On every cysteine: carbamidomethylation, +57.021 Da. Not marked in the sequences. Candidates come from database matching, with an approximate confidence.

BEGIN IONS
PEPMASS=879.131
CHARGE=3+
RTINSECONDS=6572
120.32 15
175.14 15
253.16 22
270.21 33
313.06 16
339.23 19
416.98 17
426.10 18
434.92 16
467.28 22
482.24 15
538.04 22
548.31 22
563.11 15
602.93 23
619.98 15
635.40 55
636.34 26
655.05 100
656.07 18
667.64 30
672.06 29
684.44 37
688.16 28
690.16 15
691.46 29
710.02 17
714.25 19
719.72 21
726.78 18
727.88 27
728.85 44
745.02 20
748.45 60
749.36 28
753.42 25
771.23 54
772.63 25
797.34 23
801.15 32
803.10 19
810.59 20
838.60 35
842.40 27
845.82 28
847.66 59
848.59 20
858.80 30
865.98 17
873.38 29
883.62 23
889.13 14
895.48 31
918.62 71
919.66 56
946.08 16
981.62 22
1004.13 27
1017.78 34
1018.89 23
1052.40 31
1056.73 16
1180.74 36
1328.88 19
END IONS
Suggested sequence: IRPDAMSPLQQAFYVAVLSMIER, confident, 99%
PTMs: none
Chemical formula: C118H191N31O33S2
Theoretical neutral mass: 2634.3662 Da
Share of listed intensity explained: 45%
Cleavages seen: 13 of 22
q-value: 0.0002
Precursor neutral mass: 2634.371 Da
Order taken from the database: I1-R2, P3-M6, S7-P8, Q10-A12, M20-E22
Peak labels: 175.14: y1, 253.16: b2-NH3, 270.21: b2, 434.92: b8²⁺, 548.31: y4, 635.40: y5, 636.34: y5 isotope, 655.05: b12²⁺, 684.44: b6, 728.85: b13²⁺, 748.45: y6, 749.36: y6 isotope, 753.42: b7-H2O, 801.15: b14-H2O²⁺, 847.66: y7, 848.59: y7 isotope, 873.38: prec-H2O³⁺, 918.62: y8, 981.62: b9, 1017.78: y9, 1018.89: y9 isotope, 1180.74: y10

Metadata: The sample comes from Methylorubrum extorquens PA1. Experimental condition: strain: PA1; material: bacterial cells. Enzymatic digestion was performed using trypsin. Fragmentation: HCD; instrument: Orbitrap Fusion. MS2 resolution: low (0.5 m/z tolerance).